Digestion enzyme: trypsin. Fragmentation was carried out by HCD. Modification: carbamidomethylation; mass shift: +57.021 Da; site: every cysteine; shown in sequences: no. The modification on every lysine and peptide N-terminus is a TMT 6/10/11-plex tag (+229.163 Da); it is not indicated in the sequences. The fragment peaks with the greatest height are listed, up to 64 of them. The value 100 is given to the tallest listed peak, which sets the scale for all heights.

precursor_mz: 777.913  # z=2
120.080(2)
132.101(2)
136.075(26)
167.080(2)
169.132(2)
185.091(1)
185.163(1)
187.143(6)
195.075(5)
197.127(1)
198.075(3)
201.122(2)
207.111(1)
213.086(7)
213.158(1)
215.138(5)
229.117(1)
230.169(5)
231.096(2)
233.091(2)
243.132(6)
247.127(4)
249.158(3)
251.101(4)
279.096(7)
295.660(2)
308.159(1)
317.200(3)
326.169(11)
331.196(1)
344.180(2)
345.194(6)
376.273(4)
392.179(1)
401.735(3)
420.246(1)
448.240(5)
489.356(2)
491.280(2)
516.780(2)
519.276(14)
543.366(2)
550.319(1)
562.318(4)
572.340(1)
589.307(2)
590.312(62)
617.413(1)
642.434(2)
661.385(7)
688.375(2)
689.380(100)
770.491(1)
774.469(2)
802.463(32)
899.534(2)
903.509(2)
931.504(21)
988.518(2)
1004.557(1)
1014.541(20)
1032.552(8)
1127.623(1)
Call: SMAAVLETLYDL, probability 0.99
Elemental formula: C67[13C]4H116N13[15N]O22S
Explained intensity: 86%
Bonds covered: 10 of 11
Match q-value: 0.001
Termini: one end was not made by the enzyme
Residues the ladder does not order: L9-Y10
Peak assignments: y1 (132.101) | Y immonium (136.075) | VL-CO internal (185.163) | TL-CO internal (187.143) | TL-H2O internal (197.127) | ET-H2O internal (213.086) | VL internal (213.158) | TL internal (215.138) | y2-H2O (229.117) | tag ion (230.169) | ET internal (231.096) | LE internal (243.132) | y2 (247.127) | YD-CO internal (251.101) | YD internal (279.096) | b1 (317.200) | LET-H2O internal (326.169) | LET internal (344.180) | y3-H2O (392.179) | a2 (420.246) | b2 (448.240) | a3 (491.280) | b3 (519.276) | a4 (562.318) | b4 (590.312) | a5 (661.385) | b5 (689.380) | a6 (774.469) | b6 (802.463) | a7 (903.509) | b7 (931.504) | a8 (1004.557) | b8-H2O (1014.541) | b8 (1032.552) | b9-H2O (1127.623)